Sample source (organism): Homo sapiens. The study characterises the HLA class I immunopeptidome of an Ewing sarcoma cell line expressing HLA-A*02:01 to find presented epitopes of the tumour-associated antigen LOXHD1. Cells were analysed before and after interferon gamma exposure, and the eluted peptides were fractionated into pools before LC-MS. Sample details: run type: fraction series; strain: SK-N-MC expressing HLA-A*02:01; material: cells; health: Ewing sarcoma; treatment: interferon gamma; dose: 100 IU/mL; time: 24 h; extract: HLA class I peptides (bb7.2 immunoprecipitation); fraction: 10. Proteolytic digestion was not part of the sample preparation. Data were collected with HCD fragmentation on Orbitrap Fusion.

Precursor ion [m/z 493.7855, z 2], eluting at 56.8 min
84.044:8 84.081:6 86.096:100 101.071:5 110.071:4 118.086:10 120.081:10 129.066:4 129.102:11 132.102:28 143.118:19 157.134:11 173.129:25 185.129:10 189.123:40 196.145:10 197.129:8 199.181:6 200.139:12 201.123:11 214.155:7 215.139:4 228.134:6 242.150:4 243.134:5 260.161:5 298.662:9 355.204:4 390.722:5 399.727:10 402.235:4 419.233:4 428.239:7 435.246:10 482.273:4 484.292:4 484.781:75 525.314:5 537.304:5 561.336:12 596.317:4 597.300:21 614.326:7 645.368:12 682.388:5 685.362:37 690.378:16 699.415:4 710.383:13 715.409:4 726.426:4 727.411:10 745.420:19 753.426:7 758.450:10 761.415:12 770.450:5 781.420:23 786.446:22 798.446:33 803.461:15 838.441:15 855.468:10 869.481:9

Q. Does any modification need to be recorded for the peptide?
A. No, none.

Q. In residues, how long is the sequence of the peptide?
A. 9 amino acid residues.

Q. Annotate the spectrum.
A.
132.10  y(1)
189.12  y(2)
260.16  y(3)
745.42  y(7)
242.15  b(2)
614.33  b(5)
727.41  b(6)
798.45  b(7)
399.73  b(7)^2
855.47  b(8)
428.24  b(8)^2
482.27  b(4)-NH3
596.32  b(5)-H2O
597.30  b(5)-NH3
298.66  b(5)-H2O^2
710.38  b(6)-NH3
355.20  b(6)-H2O^2
781.42  b(7)-NH3
390.72  b(7)-H2O^2
838.44  b(8)-NH3
419.23  b(8)-H2O^2
101.07  a(1)
214.16  a(2)
699.42  a(6)
770.45  a(7)
484.78  precursor-H2O^2
129.07  internal AG
157.13  internal LA-CO
185.13  internal LA
197.13  internal LT-H2O
215.14  internal LT
84.04  immonium Q-NH3
86.10  immonium L/I

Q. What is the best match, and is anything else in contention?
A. QLTRDLAGL
Estimated confidence: near certain
Other contenders: n/a

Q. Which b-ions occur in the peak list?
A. b2, b5, b6, b7 and b8.